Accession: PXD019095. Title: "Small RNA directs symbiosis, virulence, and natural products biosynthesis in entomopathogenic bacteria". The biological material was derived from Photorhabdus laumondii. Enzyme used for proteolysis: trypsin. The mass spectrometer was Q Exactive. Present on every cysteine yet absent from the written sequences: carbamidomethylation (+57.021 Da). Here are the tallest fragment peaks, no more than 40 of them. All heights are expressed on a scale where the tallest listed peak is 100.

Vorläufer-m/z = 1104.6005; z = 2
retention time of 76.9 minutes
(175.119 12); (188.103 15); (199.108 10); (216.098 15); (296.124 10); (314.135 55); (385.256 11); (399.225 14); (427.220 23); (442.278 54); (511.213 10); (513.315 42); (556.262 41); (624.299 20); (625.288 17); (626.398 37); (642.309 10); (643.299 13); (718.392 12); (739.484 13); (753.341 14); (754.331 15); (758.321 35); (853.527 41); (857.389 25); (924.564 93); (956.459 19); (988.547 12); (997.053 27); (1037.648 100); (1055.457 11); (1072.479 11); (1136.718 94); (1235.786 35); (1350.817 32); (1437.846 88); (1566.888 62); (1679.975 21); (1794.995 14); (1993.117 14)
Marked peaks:
- 175.119: y1
- 385.256: y3
- 442.278: y4
- 513.315: y5
- 626.398: y6
- 739.484: y7
- 853.527: y8
- 924.564: y9
- 1037.648: y10
- 1136.718: y11
- 1235.786: y12
- 1350.817: y13
- 1437.846: y14
- 1566.888: y15
- 1679.975: y16
- 1794.995: y17
- 1993.117: y19
- 997.053: y19 2+
- 216.098: b2
- 642.309: b6
- 1072.479: b10
- 988.547: y19-NH3 2+
- 296.124: b3-NH3
- 511.213: b5-H2O
- 624.299: b6-H2O
- 625.288: b6-NH3
- 753.341: b7-H2O
- 754.331: b7-NH3
- 1055.457: b10-NH3
- 188.103: a2
- 199.108: int. TP
- 314.135: int. PTD
- 427.220: int. PTDL
- 556.262: int. PTDLE
- 643.299: int. PTDLES
Sequence: NTPTDLESDVVIANILAGPLR
Confidence: high
Chemical formula: C96H162N26O33
Error: +3.0 ppm
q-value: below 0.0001
Protein: Ribosomal protein L11 methyltransferase (prmA, P60092)
Protein positions: 217-237
Precursor neutral mass: 2207.186 Da